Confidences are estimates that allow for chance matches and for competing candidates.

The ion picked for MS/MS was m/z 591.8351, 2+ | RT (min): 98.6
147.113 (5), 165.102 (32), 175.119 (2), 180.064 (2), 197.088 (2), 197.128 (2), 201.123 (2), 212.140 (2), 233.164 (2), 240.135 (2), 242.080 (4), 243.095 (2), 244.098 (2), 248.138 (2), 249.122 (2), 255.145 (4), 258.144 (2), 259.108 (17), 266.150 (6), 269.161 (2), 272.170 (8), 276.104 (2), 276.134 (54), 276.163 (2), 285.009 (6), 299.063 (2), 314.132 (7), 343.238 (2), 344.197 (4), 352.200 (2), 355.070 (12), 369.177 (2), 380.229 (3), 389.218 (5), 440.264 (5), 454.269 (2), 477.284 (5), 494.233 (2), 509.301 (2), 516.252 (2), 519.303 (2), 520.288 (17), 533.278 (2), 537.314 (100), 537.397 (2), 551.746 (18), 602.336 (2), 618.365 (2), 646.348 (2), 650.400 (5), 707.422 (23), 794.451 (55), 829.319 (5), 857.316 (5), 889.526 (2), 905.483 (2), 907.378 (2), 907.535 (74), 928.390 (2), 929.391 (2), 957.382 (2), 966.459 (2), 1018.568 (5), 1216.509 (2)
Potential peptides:
1. FQLSGIPPAPR (confident, 99%)
Elemental formula: C55H87N15O14
Monoisotopic mass: 1181.6557 Da
Explained intensity: 72%
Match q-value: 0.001
Precursor neutral mass: 1181.656 Da
Ions assigned:
537.314	y5
907.535	y9
794.451	y8
276.134	b2
707.422	y7
520.288	y5-NH3
259.108	b2-NH3
272.170	y2
266.150	int PPA
650.400	y6
389.218	b3
440.264	y4
1018.568	y10-NH3
255.145	y2-NH3
258.144	int LSG
533.278	b5
248.138	a2
454.269	y9++
269.161	y5++
889.526	y9-H2O
175.119	y1
201.123	int LS
240.135	int LSG-H2O
618.365	a6
646.348	b6
509.301	y10-H2O++
516.252	b5-NH3

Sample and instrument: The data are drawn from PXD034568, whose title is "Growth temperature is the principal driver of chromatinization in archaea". Conditions of this sample: organism: Methanomassiliicoccus luminyensis; strain: DSM 25720; material: cells; extract: whole cell extract; time: 10 days growth. Digestion enzyme: trypsin. Spectra were acquired by HCD fragmentation; the instrument was Q Exactive.